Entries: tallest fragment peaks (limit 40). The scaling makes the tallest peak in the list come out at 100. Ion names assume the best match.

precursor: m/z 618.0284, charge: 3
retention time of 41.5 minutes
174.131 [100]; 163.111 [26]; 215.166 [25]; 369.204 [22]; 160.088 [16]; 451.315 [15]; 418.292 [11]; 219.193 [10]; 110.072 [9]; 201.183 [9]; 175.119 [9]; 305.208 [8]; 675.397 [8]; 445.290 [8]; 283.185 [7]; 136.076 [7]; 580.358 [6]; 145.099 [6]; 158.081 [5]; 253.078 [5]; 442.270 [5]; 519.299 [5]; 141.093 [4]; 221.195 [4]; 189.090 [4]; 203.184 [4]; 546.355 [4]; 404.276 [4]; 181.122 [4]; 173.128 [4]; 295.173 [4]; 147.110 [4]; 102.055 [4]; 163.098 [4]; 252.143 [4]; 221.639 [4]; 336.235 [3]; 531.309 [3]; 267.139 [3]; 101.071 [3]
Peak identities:
m/z 451.32: y1
m/z 580.36: y2
m/z 418.29: b1
m/z 546.36: b2
m/z 675.40: b3
m/z 101.07: imm(Q)
m/z 102.06: imm(E)
Candidates:
1. [+304.2054]-IQELQEQVEK[+304.2054] - high, 90%
Modified residues: an iTRAQ 8-plex tag on the N-terminus and an iTRAQ 8-plex tag on K10
Formula: C67[13C]14H138N20[15N]2O26
Theoretical neutral mass: 1851.0563 Da
Error: +3.8 ppm
Share of listed intensity explained: 13%
Bond coverage: 5 of 9
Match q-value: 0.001
Neutral mass: 1851.063 Da

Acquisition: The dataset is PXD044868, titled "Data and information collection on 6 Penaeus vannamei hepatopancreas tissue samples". Biological source: Penaeus vannamei. Conditions of this sample: material: hepatopancreas; treatment: white spot syndrome virus infection; time: 12 h post infection. The digesting enzyme was trypsin. Acquisition was done on Q Exactive HF.